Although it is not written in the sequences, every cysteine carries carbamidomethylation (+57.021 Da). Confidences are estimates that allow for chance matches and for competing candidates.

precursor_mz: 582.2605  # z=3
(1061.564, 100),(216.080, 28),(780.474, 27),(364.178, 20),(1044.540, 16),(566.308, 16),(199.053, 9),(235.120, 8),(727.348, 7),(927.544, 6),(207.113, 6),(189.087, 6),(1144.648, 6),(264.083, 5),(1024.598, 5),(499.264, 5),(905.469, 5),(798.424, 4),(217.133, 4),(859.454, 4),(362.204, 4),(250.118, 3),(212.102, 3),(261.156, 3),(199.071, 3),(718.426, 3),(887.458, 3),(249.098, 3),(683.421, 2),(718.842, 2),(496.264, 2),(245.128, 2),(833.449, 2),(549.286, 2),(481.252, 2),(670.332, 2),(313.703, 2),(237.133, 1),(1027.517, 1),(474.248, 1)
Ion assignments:
* 566.308 = y4+
* 1061.564 = y8+
* 670.332 = y10++ +YD
* 727.348 = y11++ +N
* 549.286 = y4-NH3+
* 833.449 = y6-NH3+
* 474.248 = y7-NH3++
* 1044.540 = y8-NH3+
* 718.842 = y11-NH3++
* 264.083 = a2+
* 212.102 = int(PN)
* 217.133 = int(PF-CO)
* 245.128 = int(PF)
* 496.264 = int(PNQR)
Putative peptide: CMNYDPNQRPFFR
Est. probability: 90%
Elemental formula: C76H109N23O21S2
Error: -0.7 ppm
Share of listed intensity explained: 49%
Bonds covered: 4 of 12
Protein's organism: Homo sapiens
Measured neutral mass: 1743.760 Da
Residues whose order the peaks leave open: C1-M2, Y4-D5, P6-R9, P10-R13

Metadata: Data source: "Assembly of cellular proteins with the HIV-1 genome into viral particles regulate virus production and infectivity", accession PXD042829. Species: Homo sapiens. The sample: strain: SupT1; material: Flag immunoprecipitate from cell lysate. Cleavage enzyme: trypsin. Acquisition instrument: Q Exactive. The software merged each recognised isotope cluster into one peak at charge 1.